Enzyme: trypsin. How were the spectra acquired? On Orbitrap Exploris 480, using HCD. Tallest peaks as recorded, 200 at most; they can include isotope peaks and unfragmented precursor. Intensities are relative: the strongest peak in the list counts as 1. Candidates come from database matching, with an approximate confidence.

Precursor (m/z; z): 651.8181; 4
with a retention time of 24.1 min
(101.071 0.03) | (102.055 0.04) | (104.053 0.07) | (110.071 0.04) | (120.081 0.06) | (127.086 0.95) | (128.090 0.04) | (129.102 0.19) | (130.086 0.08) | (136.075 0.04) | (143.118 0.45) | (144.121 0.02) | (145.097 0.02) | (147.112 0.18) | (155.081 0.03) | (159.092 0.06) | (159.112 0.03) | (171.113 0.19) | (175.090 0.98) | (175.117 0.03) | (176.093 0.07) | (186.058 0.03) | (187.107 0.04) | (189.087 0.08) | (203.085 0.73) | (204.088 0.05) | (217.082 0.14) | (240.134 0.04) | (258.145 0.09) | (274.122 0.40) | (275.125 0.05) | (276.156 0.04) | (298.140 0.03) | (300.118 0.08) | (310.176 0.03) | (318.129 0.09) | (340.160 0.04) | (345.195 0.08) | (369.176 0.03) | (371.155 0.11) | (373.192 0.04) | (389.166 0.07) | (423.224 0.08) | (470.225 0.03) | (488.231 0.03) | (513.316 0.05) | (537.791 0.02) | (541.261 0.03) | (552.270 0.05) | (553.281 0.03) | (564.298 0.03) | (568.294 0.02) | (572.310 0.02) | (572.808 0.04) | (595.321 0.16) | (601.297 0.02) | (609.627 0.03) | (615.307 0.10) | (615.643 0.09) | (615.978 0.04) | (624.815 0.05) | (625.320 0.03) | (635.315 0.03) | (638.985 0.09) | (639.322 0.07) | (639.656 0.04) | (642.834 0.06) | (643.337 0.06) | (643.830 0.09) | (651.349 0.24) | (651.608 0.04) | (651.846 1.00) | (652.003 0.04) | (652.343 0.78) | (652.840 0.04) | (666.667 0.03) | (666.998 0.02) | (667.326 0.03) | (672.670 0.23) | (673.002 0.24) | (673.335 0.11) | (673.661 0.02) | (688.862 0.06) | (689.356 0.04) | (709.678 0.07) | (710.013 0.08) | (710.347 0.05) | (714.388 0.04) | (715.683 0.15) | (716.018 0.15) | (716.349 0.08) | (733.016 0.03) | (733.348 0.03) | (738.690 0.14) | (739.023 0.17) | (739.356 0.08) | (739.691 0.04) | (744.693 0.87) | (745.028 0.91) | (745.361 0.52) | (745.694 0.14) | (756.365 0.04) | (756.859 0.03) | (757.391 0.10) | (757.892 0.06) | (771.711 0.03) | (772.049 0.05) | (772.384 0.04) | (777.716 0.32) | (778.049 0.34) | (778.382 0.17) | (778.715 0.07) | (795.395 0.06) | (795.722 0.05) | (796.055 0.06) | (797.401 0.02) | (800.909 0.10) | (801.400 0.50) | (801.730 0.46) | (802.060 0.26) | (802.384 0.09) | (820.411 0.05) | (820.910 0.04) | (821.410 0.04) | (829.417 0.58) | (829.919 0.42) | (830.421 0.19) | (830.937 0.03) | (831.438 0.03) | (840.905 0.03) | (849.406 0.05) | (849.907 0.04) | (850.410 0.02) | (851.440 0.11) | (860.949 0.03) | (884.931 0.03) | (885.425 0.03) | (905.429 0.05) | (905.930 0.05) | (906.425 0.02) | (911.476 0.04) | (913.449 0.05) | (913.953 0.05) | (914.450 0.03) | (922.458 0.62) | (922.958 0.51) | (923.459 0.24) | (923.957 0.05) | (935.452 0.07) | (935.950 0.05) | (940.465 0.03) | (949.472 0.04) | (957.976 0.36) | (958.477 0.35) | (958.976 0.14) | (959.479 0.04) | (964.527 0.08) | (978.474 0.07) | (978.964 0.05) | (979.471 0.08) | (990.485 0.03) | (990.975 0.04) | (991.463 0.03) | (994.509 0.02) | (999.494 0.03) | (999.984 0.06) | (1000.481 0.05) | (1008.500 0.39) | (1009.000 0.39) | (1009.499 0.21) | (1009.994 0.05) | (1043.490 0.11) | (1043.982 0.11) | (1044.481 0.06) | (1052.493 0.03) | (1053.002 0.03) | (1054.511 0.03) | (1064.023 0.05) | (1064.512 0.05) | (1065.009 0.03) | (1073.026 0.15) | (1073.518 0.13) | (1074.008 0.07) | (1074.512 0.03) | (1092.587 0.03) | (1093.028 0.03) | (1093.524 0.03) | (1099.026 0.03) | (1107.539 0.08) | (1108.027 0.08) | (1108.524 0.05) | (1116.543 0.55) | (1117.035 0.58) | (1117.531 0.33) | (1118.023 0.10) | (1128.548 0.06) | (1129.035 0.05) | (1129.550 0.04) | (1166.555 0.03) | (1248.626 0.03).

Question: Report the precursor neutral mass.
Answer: 2603.243 Da = 4 × (m/z − 1.00728).

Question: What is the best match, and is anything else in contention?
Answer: AMAVSETAWGSHKNRPSLEEFEK
Est. probability: 99%
Alternative assignments: nothing close

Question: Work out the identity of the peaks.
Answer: 102.055 E immonium, 104.053 M immonium, 110.071 H immonium, 120.081 F immonium, 129.102 y1-H2O, 130.086 y1-NH3, 143.118 internal AV-CO, 144.121 internal AV-CO isotope, 147.112 y1, 159.092 W immonium, 159.112 internal VS-CO, 171.113 internal AV, 175.090 a2, 176.093 a2 isotope, 187.107 internal VS, 189.087 internal SE-CO, 203.085 b2, 204.088 b2 isotope, 217.082 internal SE, 258.145 y2-H2O, 274.122 b3, 275.125 b3 isotope, 276.156 y2, 300.118 internal SET-H2O, 318.129 internal SET, 345.195 a4, 373.192 b4, 389.166 internal SETA, 423.224 y3, 552.270 y4, 553.281 y14³⁺, 601.297 y21⁴⁺, 615.307 y15³⁺, 615.643 y15³⁺ isotope, 615.978 y15³⁺ 2nd isotope, 624.815 y10²⁺, 625.320 y10²⁺ isotope, 638.985 y16³⁺, 639.322 y16³⁺ isotope, 639.656 y16³⁺ 2nd isotope, 672.670 y17³⁺, 673.002 y17³⁺ isotope, 673.335 y17³⁺ 2nd isotope, 688.862 y11²⁺, 715.683 y18³⁺, 716.018 y18³⁺ isotope, 716.349 y18³⁺ 2nd isotope, 744.693 y19³⁺, 745.028 y19³⁺ isotope, 745.361 y19³⁺ 2nd isotope, 745.694 y19³⁺ 3rd isotope, 757.391 y12²⁺, 757.892 y12²⁺ isotope, 777.716 y20³⁺, 778.049 y20³⁺ isotope, 778.382 y20³⁺ 2nd isotope, 778.715 y20³⁺ 3rd isotope, 800.909 y13²⁺, 801.400 y21³⁺, 801.730 y21³⁺ isotope, 802.060 y21³⁺ 2nd isotope, 820.411 y14-H2O²⁺, 820.910 y14-H2O²⁺ isotope, 821.410 y14-H2O²⁺ 2nd isotope, 829.417 y14²⁺, 829.919 y14²⁺ isotope, 830.421 y14²⁺ 2nd isotope, 913.449 y15-H2O²⁺, 913.953 y15-H2O²⁺ isotope, 914.450 y15-H2O²⁺ 2nd isotope, 922.458 y15²⁺, 922.958 y15²⁺ isotope, 923.459 y15²⁺ 2nd isotope, 923.957 y15²⁺ 3rd isotope, 949.472 y16-NH3²⁺, 957.976 y16²⁺, 958.477 y16²⁺ isotope, 958.976 y16²⁺ 2nd isotope, 959.479 y16²⁺ 3rd isotope, 978.474 y8, 979.471 y8 isotope, 999.494 y17-H2O²⁺, 999.984 y17-NH3²⁺, 1000.481 y17-NH3²⁺ isotope, 1008.500 y17²⁺, 1009.000 y17²⁺ isotope, 1009.499 y17²⁺ 2nd isotope, 1009.994 y17²⁺ 3rd isotope, 1064.023 y18-H2O²⁺, 1064.512 y18-NH3²⁺, 1065.009 y18-NH3²⁺ isotope, 1073.026 y18²⁺, 1073.518 y18²⁺ isotope, 1107.539 y19-H2O²⁺, 1108.027 y19-NH3²⁺, 1108.524 y19-NH3²⁺ isotope, 1116.543 y19²⁺, 1117.035 y19²⁺ isotope, 1117.531 y19²⁺ 2nd isotope, 1118.023 y19²⁺ 3rd isotope, 1248.626 y10